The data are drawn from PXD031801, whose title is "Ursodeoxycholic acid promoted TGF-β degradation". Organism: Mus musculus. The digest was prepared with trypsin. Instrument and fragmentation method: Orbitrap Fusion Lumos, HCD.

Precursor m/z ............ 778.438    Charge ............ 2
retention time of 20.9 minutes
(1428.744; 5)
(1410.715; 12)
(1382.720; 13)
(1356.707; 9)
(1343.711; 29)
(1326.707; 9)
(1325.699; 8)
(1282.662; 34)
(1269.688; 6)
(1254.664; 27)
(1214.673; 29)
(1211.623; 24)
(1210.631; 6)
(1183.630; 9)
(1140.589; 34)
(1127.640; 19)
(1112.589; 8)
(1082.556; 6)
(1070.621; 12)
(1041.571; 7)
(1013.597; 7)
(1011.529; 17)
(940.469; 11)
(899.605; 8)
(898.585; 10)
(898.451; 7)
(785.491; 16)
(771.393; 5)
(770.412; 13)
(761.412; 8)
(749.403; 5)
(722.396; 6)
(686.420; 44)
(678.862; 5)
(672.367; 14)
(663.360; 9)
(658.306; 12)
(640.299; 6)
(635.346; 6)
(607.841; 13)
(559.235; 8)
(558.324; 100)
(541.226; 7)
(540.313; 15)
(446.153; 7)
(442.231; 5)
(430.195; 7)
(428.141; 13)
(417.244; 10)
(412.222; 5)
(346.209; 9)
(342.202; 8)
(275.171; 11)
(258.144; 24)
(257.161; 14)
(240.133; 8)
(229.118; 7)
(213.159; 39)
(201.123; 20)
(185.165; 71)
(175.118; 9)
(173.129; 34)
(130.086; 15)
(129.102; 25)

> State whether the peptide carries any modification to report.
No, there is none to report.

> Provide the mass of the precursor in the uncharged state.
1554.861 Da, i.e. (m/z − 1.00728) × 2.

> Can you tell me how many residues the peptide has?
Peptide length = 16 residues.

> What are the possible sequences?
LVESGGDLVKPGGSLK (99%)

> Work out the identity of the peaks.
- y6, 558.324
- y7, 686.420
- y8, 785.491
- y9, 898.585
- y10, 1013.597
- y11, 1070.621
- y12, 1127.640
- y13, 1214.673
- y13++, 607.841
- y14, 1343.711
- y14++, 672.367
- b2, 213.159
- b3, 342.202
- b7, 658.306
- b8, 771.393
- y1-H2O, 129.102
- y1-NH3, 130.086
- y6-H2O, 540.313
- y14-H2O, 1325.699
- y14-NH3, 1326.707
- y14-H2O++, 663.360
- b7-H2O, 640.299
- a2, 185.165
- SL-CO internal, 173.129
- SL internal, 201.123
- VE internal, 229.118
- GSL-H2O internal, 240.133
- GSL internal, 258.144
- PGGSL internal, 412.222